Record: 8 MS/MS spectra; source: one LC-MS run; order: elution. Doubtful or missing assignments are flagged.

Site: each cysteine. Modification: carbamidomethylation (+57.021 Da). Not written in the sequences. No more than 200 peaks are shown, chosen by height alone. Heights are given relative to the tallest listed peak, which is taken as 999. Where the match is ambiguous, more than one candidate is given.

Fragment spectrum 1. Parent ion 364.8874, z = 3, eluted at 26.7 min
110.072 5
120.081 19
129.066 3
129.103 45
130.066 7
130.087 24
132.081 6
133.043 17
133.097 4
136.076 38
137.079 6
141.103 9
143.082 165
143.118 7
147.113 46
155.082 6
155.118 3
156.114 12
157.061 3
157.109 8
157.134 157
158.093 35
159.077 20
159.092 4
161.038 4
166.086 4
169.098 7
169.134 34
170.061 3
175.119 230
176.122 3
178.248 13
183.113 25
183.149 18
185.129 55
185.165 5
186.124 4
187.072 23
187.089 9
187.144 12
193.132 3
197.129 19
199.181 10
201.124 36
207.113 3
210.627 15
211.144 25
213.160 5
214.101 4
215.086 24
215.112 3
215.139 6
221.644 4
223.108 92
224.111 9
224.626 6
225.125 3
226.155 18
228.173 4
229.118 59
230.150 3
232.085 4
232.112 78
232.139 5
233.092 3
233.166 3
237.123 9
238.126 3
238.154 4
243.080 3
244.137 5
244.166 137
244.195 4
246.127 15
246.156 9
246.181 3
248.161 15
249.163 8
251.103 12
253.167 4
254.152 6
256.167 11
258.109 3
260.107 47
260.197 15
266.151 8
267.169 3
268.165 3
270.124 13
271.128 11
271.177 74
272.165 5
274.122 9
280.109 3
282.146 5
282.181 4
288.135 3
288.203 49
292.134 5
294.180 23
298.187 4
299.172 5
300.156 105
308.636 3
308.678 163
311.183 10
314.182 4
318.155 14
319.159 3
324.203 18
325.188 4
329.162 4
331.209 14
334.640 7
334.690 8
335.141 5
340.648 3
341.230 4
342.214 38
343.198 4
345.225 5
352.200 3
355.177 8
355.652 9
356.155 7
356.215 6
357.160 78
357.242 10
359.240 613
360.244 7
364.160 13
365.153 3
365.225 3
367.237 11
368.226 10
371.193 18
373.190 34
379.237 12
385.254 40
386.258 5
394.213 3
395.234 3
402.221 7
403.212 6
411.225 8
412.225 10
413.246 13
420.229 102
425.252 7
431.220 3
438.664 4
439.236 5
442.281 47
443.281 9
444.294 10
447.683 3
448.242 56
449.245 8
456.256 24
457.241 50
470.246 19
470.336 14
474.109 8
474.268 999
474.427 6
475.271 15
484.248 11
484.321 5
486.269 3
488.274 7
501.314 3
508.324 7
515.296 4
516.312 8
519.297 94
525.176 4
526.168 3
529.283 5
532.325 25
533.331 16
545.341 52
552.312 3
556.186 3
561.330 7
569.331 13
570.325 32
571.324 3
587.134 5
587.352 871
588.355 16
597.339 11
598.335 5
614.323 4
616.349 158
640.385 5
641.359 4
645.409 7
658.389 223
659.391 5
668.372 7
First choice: RPGHIFPLR
P(correct): 0.90
Peak identities: {"110.072": "imm(H)", "120.081": "imm(F)", "157.109": "y1-H2O", "158.093": "y1-NH3", "175.119": "y1", "176.122": "y1 M+1", "193.132": "y3++", "224.626": "b4++", "225.125": "b4++ M+1", "271.177": "y2-NH3", "288.203": "y2", "311.183": "b3", "368.226": "y3-NH3", "385.254": "y3", "386.258": "y3 M+1", "431.220": "b4-NH3", "448.242": "b4", "449.245": "b4 M+1", "515.296": "y4-NH3", "532.325": "y4", "533.331": "a5", "561.330": "b5", "645.409": "y5"}
Probable co-eluting peptide: AALDAIR, charge 2, m/z 365.22; its peaks: b2 143.082, b3 256.167, y3 359.240, b4 371.193, y4 474.268, y5 587.352, y6 658.389

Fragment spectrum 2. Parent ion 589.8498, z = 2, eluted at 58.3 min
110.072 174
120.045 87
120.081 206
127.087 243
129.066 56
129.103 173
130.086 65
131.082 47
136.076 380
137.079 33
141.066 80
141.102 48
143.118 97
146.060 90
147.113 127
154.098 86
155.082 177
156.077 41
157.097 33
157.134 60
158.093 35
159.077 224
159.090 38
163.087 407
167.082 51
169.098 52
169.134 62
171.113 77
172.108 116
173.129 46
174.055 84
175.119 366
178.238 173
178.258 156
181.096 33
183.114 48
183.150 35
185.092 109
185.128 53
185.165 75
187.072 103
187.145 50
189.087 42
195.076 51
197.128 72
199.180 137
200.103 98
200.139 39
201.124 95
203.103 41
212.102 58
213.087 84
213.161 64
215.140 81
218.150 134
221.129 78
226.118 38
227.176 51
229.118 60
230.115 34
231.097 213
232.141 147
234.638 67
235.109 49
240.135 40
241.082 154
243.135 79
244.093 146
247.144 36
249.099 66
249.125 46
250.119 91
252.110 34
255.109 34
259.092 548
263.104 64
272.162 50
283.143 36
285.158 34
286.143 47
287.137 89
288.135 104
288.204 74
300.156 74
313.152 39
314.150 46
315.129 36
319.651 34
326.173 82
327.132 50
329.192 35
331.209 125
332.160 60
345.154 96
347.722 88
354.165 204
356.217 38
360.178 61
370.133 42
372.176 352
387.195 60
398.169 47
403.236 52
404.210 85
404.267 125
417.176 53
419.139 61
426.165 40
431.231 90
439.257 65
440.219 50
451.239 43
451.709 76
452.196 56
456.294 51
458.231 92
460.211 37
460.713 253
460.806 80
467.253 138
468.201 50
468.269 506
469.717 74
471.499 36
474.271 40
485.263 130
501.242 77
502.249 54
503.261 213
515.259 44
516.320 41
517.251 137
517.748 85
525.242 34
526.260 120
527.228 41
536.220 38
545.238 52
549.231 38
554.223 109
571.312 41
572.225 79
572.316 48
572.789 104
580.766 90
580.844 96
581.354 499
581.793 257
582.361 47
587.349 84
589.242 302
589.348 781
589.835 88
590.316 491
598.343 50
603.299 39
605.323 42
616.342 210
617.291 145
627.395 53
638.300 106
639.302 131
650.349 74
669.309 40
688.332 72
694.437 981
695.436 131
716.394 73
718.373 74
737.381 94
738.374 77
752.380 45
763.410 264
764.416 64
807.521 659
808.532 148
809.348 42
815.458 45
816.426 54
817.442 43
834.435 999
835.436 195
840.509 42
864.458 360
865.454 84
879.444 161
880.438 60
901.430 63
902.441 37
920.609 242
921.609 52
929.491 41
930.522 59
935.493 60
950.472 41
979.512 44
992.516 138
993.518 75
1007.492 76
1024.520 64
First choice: EEIILLHVGR
P(correct): 0.99
Peak identities: {"110.072": "imm(H)", "158.093": "y1-NH3", "175.119": "y1", "231.097": "a2", "232.141": "y2", "241.082": "b2-H2O", "259.092": "b2", "331.209": "y3", "347.722": "y6++", "354.165": "b3-H2O", "356.217": "internal EII", "372.176": "b3", "404.267": "y7++", "451.239": "y4-NH3", "460.806": "y8++", "467.253": "b4-H2O", "468.269": "y4", "485.263": "b4", "516.320": "y9-H2O++", "580.844": "p-H2O++", "581.354": "y5", "582.361": "y5 M+1", "598.343": "b5", "694.437": "y6", "695.436": "y6 M+1", "807.521": "y7", "808.532": "y7 M+1", "920.609": "y8", "921.609": "y8 M+1"}
Probable co-eluting peptide: DAGATFIVNDR, charge 2, m/z 589.79; its peaks: b2 187.072, b3 244.093, b4 315.129, y4 503.261, y5 616.342, y6 763.410, y7 864.458, y8 935.493, y9 992.516

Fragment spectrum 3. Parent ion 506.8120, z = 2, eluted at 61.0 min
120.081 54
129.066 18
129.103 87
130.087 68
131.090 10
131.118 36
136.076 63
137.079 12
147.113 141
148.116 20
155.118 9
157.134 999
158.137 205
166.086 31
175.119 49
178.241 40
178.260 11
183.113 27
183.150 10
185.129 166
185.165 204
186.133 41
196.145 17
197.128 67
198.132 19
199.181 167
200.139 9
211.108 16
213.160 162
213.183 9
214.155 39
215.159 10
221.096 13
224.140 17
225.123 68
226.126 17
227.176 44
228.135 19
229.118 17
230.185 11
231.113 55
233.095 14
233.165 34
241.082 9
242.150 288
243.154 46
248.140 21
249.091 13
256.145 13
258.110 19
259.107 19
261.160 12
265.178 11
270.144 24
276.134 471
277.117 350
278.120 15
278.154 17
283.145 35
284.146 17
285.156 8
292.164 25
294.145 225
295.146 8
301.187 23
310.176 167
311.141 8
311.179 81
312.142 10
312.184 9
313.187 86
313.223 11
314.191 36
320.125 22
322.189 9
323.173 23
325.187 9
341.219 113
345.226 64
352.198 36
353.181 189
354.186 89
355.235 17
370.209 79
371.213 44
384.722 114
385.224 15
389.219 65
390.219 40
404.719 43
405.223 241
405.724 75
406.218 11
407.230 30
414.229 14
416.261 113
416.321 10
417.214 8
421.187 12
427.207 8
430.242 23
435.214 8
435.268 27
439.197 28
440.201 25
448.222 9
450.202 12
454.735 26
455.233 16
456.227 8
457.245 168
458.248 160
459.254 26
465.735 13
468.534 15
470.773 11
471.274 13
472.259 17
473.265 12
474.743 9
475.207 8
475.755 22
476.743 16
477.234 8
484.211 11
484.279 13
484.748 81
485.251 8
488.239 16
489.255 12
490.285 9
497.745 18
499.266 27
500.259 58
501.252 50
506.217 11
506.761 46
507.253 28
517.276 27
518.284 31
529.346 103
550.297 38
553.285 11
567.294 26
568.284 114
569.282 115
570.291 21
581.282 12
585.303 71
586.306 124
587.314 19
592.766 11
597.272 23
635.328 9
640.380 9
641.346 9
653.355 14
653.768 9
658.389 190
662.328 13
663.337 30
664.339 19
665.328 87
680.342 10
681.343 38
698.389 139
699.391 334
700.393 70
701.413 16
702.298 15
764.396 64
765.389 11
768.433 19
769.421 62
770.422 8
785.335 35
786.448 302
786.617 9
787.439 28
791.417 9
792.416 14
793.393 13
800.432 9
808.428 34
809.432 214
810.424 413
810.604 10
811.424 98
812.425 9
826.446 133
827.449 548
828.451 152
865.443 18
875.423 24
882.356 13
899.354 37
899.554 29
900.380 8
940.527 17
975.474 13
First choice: LLQEIAGLR
P(correct): 0.90
Peak identities: {"175.119": "y1", "199.181": "a2", "227.176": "b2", "265.178": "y5++", "345.226": "y3", "355.235": "b3", "384.722": "y7-H2O++", "385.224": "y7-H2O++ M+1", "416.261": "y4", "484.279": "b4", "529.346": "y5", "640.380": "y6-H2O", "658.389": "y6", "768.433": "y7-H2O", "769.421": "y7-NH3", "770.422": "y7-NH3 M+1", "786.448": "y7"}
Probable co-eluting peptide: AIQLQFYK, charge 2, m/z 505.79; its peaks: y1 147.113, b2 185.129, y2 310.176, b3 313.187, y3 457.245, y4 585.303, y5 698.389, y6 826.446

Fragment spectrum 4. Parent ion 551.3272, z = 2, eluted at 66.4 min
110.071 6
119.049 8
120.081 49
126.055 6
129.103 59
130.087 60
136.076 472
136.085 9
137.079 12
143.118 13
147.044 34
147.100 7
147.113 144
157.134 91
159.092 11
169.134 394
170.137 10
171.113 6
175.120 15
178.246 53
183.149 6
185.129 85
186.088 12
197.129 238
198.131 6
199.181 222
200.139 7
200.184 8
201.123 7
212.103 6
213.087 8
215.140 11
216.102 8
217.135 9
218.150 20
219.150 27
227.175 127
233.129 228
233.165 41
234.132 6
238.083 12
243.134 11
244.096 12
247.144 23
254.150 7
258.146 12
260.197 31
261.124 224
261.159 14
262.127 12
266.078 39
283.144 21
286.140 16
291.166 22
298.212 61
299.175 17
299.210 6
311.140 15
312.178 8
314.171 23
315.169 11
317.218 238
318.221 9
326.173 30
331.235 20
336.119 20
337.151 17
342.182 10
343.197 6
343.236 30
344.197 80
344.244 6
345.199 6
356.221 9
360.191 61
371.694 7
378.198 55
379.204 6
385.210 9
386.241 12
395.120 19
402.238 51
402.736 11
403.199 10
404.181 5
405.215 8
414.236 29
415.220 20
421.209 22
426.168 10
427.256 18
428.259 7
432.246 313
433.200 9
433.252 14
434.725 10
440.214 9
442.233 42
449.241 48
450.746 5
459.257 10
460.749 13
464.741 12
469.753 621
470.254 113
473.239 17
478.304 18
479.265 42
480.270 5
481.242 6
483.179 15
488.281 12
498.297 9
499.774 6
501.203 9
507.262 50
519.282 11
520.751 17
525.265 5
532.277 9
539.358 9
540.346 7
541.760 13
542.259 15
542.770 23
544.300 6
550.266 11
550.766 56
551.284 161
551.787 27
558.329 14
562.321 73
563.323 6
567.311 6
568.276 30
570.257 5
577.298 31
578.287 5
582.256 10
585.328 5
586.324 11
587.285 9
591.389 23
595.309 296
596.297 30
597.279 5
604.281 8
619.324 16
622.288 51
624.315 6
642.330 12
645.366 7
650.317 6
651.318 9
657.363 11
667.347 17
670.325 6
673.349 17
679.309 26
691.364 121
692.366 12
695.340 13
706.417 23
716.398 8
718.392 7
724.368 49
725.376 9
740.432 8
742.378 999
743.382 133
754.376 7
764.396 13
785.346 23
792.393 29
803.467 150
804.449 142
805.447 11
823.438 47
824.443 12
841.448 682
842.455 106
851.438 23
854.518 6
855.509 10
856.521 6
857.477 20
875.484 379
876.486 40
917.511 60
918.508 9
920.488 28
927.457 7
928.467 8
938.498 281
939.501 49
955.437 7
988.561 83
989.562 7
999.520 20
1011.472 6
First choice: LLALELASGSK
P(correct): 0.90
Peak identities: {"129.103": "y1-H2O", "130.087": "y1-NH3", "147.113": "y1", "199.181": "a2", "200.184": "a2 M+1", "227.175": "b2", "291.166": "y3", "298.212": "b3", "360.191": "y4-H2O", "378.198": "y4", "379.204": "y4 M+1", "449.241": "y5", "540.346": "b5", "562.321": "y6", "563.323": "y6 M+1", "673.349": "y7-H2O", "691.364": "y7", "692.366": "y7 M+1", "804.449": "y8", "805.447": "y8 M+1", "857.477": "y9-H2O", "875.484": "y9", "876.486": "y9 M+1", "988.561": "y10", "989.562": "y10 M+1"}
Probable co-eluting peptide: YPFVYDLGK, charge 2, m/z 551.28; its peaks: b2 261.124, y3 317.218, y4 432.246, b4 507.262, y5 595.309, b5 670.325, b6 785.346, y7 841.448, y8 938.498

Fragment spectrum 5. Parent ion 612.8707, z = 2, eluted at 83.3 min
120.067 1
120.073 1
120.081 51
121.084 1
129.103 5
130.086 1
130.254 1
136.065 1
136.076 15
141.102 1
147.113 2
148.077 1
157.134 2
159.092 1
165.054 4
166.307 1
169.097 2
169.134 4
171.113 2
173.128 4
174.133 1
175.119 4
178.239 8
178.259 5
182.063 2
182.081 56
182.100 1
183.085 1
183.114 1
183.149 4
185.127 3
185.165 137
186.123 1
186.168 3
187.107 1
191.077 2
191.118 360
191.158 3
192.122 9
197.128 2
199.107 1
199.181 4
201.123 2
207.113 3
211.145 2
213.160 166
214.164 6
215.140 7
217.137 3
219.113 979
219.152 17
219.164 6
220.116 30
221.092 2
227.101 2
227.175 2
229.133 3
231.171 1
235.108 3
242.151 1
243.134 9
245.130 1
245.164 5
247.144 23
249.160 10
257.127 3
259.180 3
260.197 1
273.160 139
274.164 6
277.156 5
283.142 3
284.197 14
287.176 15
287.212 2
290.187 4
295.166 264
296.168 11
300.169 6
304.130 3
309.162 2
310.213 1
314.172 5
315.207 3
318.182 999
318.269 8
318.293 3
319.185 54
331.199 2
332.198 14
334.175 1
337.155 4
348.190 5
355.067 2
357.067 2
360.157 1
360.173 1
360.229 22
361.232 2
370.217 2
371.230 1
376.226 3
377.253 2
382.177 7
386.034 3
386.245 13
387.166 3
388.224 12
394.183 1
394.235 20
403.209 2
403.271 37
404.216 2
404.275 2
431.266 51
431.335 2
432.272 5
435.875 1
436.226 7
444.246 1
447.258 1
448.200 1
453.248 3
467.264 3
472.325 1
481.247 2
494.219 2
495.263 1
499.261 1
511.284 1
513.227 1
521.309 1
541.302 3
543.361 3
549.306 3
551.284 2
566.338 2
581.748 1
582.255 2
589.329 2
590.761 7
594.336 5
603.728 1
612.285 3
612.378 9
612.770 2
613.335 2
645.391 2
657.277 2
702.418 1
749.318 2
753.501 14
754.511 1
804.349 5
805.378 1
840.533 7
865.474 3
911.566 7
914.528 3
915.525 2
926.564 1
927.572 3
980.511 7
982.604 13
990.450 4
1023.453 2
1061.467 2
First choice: LEAASPLAILAR
P(correct): 0.60
Peak identities: {"175.119": "y1", "215.140": "a2", "229.133": "y2-NH3", "243.134": "b2", "314.172": "b3", "377.253": "y7++", "472.325": "y4", "543.361": "y5", "551.284": "b6-H2O", "753.501": "y7", "840.533": "y8", "911.566": "y9", "982.604": "y10"}

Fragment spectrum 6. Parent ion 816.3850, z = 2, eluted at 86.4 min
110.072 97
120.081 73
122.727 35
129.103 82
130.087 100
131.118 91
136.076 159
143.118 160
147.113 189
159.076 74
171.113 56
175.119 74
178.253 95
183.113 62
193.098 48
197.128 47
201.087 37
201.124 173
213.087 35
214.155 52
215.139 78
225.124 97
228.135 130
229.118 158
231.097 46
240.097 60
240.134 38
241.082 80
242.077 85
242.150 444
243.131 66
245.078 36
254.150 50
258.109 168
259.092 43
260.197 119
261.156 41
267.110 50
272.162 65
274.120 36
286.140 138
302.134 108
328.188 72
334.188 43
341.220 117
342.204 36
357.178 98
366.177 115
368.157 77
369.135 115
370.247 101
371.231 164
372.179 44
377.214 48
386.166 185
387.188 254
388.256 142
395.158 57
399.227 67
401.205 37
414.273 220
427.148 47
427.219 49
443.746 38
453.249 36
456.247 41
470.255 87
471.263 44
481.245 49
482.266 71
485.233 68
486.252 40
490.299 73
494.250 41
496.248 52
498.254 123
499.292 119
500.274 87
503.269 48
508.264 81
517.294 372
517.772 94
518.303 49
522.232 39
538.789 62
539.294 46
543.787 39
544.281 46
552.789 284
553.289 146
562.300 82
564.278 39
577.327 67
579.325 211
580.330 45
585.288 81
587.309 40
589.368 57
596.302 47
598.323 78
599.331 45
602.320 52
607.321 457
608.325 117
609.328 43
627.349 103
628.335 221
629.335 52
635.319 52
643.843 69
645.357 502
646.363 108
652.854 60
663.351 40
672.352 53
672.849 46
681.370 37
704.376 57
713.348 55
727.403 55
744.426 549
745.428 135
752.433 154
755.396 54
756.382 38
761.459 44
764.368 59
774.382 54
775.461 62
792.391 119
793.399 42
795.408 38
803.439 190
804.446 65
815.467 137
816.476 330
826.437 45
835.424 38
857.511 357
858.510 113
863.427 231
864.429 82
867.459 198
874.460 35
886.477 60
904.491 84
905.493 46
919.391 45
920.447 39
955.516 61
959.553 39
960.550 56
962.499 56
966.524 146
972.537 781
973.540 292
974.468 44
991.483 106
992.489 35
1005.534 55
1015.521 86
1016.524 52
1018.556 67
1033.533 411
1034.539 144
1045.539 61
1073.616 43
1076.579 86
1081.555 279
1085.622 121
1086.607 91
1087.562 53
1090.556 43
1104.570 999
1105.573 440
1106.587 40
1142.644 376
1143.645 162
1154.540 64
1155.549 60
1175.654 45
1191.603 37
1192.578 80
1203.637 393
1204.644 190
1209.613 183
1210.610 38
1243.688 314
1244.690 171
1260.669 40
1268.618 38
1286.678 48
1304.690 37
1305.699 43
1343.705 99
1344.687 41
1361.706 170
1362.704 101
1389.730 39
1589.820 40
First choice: DSGYQDVDYVLTTR
P(correct): 0.90
Peak identities: {"136.076": "imm(Y)", "175.119": "y1", "242.077": "b3-H2O", "377.214": "y3", "490.299": "y4", "589.368": "y5", "596.302": "y10-H2O++", "752.433": "y6", "867.459": "y7", "966.524": "y8", "1081.555": "y9", "1191.603": "y10-H2O", "1192.578": "y10-NH3", "1209.613": "y10", "1210.610": "y10 M+1"}
Probable co-eluting peptide: IQVEHPVTEAVTGIDLVQEQIK, charge 3, m/z 816.11; its peaks: y1 147.113, b2 242.150, y2 260.197, b3 341.220, y3 388.256, b5 607.321, y5 645.357, b6 704.376, y6 744.426, b7 803.439, y7 857.511, b8 904.491, y8 972.537, b9 1033.533, y9 1085.622, b10 1104.570, y10 1142.644, b11 1203.637, y11 1243.688, b12 1304.690, b13 1361.706, b15 1589.820

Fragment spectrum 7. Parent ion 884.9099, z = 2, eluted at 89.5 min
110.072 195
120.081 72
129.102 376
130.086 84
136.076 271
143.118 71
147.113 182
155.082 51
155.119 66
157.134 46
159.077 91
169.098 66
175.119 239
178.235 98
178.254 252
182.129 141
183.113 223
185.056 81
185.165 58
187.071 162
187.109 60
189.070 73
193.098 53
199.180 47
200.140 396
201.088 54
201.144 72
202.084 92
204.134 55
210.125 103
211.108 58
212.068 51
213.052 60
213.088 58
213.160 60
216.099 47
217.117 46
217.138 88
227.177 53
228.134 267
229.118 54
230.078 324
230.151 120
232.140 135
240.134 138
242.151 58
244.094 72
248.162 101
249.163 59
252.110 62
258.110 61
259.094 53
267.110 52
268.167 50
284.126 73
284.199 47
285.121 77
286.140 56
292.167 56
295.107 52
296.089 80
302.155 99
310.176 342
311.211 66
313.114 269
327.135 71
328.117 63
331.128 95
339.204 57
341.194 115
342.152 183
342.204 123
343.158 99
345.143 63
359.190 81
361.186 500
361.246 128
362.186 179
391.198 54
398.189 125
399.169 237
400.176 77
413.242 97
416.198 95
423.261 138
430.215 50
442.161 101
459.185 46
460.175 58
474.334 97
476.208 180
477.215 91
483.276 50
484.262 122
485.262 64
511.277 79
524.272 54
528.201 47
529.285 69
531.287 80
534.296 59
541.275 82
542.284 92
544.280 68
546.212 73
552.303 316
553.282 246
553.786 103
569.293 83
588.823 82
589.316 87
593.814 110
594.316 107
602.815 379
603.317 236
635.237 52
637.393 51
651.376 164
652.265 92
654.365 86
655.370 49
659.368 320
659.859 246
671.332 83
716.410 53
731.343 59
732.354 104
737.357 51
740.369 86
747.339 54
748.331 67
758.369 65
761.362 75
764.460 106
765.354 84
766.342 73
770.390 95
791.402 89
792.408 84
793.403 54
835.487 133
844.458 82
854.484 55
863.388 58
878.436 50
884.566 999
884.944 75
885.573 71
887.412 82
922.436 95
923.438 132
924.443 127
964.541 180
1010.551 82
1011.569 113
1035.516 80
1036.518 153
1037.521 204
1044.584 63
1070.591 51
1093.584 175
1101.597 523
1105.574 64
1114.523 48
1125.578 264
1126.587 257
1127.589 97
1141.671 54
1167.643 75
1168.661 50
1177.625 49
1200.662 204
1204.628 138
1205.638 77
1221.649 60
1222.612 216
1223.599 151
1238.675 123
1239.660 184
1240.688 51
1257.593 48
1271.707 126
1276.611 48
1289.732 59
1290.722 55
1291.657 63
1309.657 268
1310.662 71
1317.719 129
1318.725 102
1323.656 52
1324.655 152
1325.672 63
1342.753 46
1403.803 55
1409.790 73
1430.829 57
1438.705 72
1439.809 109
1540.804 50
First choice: DNTESEEEALVEIYK
P(correct): 0.99
Peak identities: {"129.102": "y1-H2O", "130.086": "y1-NH3", "136.076": "imm(Y)", "147.113": "y1", "202.084": "a2", "212.068": "b2-H2O", "213.052": "b2-NH3", "230.078": "b2", "284.199": "internal ALV", "292.167": "y2-H2O", "310.176": "y2", "313.114": "b3-H2O", "331.128": "b3", "342.204": "internal LVE", "345.143": "internal NTE", "413.242": "internal EALV", "423.261": "y3", "442.161": "b4-H2O", "460.175": "b4", "534.296": "y4-H2O", "552.303": "y4", "602.815": "y10-H2O++", "603.317": "y10-H2O++ M+1", "651.376": "y5", "761.362": "y13-H2O++", "764.460": "y6", "770.390": "y13++", "835.487": "y7", "964.541": "y8", "1093.584": "y9", "1204.628": "y10-H2O", "1205.638": "y10-H2O M+1", "1222.612": "y10", "1291.657": "y11-H2O", "1309.657": "y11", "1310.662": "y11 M+1", "1438.705": "y12"}
Probable co-eluting peptide: ITDPAAVGSLLQEEVAR, charge 2, m/z 884.98; its peaks: y1 175.119, b6 569.293, y7 844.458, y10 1101.597, y11 1200.662, y12 1271.707

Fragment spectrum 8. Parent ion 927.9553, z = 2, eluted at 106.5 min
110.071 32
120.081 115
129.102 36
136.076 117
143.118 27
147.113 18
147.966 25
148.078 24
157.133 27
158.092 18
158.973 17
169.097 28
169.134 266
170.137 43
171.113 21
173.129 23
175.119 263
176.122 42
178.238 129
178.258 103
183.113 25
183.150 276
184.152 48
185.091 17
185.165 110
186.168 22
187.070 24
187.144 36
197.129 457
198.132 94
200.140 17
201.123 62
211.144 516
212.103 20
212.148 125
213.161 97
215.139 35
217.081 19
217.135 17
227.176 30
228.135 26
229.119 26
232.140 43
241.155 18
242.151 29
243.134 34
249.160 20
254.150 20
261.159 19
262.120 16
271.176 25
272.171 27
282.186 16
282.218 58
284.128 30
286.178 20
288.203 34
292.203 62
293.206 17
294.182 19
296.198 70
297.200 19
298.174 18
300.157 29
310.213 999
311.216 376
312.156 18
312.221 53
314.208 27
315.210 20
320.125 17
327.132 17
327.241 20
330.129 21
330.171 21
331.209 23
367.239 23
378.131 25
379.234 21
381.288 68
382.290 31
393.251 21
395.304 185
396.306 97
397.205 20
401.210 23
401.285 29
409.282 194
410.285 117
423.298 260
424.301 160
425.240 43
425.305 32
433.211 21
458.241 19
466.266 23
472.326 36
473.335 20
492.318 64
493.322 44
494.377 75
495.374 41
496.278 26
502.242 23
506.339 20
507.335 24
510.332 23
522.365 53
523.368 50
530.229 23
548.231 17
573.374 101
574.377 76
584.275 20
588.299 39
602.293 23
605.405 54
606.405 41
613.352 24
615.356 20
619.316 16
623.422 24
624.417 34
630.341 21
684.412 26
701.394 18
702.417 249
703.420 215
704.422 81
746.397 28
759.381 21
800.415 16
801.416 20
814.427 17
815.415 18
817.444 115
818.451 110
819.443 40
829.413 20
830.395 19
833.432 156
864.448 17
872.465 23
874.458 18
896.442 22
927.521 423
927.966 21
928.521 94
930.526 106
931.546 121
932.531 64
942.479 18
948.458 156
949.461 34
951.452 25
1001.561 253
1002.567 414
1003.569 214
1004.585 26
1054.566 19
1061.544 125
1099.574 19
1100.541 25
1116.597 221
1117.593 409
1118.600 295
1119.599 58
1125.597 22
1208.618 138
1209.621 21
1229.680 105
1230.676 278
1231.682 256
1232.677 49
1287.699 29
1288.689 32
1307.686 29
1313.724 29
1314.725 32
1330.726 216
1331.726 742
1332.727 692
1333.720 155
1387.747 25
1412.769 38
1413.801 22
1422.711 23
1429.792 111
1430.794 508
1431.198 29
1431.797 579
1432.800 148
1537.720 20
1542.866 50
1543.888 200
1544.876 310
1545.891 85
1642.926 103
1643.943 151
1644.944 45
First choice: LGFDDVFLDSMGNIVGR
P(correct): 0.90
Peak identities: {"120.081": "imm(F)", "143.118": "a2", "158.092": "y1-NH3", "171.113": "b2", "175.119": "y1", "176.122": "y1 M+1", "232.140": "y2", "331.209": "y3", "433.211": "b4", "530.229": "b5-H2O", "548.231": "b5", "615.356": "y6", "746.397": "y7", "815.415": "y8-H2O", "833.432": "y8", "948.458": "y9", "949.461": "y9 M+1", "1061.544": "y10", "1208.618": "y11", "1209.621": "y11 M+1", "1307.686": "y12", "1422.711": "y13", "1537.720": "y14"}
Probable co-eluting peptide: LPVIVTLDALDETALIR, charge 2, m/z 926.54; its peaks: b2 211.144, y2 288.203, b3 310.213, y3 401.285, b4 423.298, y4 472.326, b5 522.365, y5 573.374, y6 702.417, y7 817.444, y8 930.526, y9 1001.561, y10 1116.597, y11 1229.680, y12 1330.726, y13 1429.792

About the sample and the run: The specimen is from Moorella thermoacetica ATCC 39073. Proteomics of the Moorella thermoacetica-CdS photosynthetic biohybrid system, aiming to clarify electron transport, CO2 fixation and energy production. Experimental condition: strain: ATCC 39073. Proteolysis: trypsin. How were the spectra acquired? On Orbitrap Fusion Lumos, using HCD.